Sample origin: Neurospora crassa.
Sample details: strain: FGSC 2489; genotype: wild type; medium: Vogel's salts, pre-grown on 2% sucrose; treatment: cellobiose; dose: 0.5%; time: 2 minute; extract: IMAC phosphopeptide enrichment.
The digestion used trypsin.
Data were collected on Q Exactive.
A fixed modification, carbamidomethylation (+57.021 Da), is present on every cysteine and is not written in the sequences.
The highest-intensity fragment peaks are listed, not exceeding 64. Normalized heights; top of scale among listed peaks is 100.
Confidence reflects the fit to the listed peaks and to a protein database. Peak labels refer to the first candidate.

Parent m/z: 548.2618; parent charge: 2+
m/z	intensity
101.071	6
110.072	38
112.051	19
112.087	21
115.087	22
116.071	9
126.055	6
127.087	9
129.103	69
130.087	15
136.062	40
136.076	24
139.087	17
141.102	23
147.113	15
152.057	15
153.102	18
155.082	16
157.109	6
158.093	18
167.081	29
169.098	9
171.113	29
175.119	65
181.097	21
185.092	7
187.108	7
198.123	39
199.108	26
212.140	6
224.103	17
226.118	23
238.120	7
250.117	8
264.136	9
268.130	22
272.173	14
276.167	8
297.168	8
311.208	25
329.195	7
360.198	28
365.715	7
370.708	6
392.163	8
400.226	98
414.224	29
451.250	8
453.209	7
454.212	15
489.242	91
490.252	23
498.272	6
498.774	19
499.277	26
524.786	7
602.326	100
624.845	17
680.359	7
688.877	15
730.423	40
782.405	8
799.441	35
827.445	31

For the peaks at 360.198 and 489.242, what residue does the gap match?
The spacing comes out at 129.044. That corresponds to glutamate (E), residue mass 129.043.

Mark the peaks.
112.09 is R-NH3 immonium | 157.11 is y1-H2O | 158.09 is y1-NH3 | 171.11 is a2 | 175.12 is y1 | 181.10 is b2-H2O | 199.11 is b2 | 268.13 is b3-H3PO4 | 360.20 is y3 | 365.72 is y6++ | 400.23 is y7-H3PO4++ | 489.24 is y4 | 499.28 is precursor-H3PO4++ | 602.33 is y5 | 730.42 is y6 | 799.44 is y7-H3PO4

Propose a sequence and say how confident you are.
{"TPS[Phospho]KLENAR": "99%"}

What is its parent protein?
1-phosphatidylinositol-4-phosphate 5-kinase (mss4, Q7S575), residues 643 to 651.

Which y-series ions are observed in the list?
y1, y3, y4, y5 and y6.

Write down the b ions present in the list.
b2.